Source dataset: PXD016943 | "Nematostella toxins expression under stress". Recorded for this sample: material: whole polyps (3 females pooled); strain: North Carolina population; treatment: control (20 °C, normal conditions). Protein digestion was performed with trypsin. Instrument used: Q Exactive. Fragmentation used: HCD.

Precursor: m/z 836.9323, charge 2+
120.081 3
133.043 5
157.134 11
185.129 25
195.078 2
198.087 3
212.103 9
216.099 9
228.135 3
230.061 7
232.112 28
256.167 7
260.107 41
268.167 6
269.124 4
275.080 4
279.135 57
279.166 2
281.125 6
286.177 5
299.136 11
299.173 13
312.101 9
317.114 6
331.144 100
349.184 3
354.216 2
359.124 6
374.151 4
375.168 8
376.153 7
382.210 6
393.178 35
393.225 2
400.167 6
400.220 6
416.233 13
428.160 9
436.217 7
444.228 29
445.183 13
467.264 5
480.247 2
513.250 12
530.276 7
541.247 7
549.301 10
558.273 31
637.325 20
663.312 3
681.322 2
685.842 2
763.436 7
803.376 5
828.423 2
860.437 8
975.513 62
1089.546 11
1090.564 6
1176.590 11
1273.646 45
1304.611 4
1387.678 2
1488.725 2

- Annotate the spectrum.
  {"349.184": "y3", "436.217": "y4", "549.301": "y5", "763.436": "y7", "975.513": "y9", "1176.590": "y11", "1273.646": "y12", "637.325": "y12²⁺", "1387.678": "y13", "1488.725": "y14", "185.129": "b2", "286.177": "b3", "400.220": "b4", "268.167": "b3-H2O", "382.210": "b4-H2O", "480.247": "b5-NH3", "681.322": "b7-NH3", "157.134": "a2", "828.423": "precursor-NH3²⁺", "281.125": "int NPS-H2O", "299.136": "int NPS"}

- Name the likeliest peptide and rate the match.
  IATNPSNPDTILSSSR [0.99]

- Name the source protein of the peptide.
  Small ribosomal subunit protein RACK1 (NEMVEDRAFT_v1g167953, A7S9A5), residues 21 to 36.

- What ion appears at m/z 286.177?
  The peak at m/z 286.177 is the ion b3, which here means the first 3 residues (IAT), charge 1+.